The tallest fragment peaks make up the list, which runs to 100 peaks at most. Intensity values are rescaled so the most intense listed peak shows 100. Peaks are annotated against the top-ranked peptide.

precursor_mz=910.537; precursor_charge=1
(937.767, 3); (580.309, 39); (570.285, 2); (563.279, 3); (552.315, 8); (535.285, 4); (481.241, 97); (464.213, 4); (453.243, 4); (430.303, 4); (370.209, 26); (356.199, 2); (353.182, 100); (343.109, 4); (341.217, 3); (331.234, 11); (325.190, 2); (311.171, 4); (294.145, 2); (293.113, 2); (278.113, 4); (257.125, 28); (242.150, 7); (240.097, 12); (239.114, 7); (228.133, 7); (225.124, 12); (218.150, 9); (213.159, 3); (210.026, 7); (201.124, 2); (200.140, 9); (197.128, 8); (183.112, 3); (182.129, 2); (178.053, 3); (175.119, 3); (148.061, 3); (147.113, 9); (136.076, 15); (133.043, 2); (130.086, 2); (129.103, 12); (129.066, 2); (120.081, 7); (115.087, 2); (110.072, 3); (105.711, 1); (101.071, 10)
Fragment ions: 101.071 is imm(Q), 129.103 is y1-H2O, 147.113 is y1, 197.128 is a2, 200.140 is y2-H2O, 213.159 is int. VI, 218.150 is y2, 225.124 is b2, 228.133 is int. QV, 242.150 is int. LQ, 257.125 is int. QQ, 325.190 is a3, 331.234 is y3, 341.217 is int. QVI, 353.182 is b3, 370.209 is int. LQQ, 430.303 is y4, 453.243 is a4, 464.213 is b4-NH3, 481.241 is b4, 552.315 is a5, 563.279 is b5-NH3, 580.309 is b5
Proposed sequence: [-17.0265]-QLQQVIAK
Confidence: high
Elemental formula: C41H71N11O12
Calculated mass: 909.5284 Da
Explained intensity: 80%
Observed mass: 909.530 Da

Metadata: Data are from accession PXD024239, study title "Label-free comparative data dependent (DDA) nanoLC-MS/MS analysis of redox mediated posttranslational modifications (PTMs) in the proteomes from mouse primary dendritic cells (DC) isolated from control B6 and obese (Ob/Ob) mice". The sample under study is from Mus musculus. Proteolysis: trypsin. Measurements were performed with Q Exactive HF as the instrument.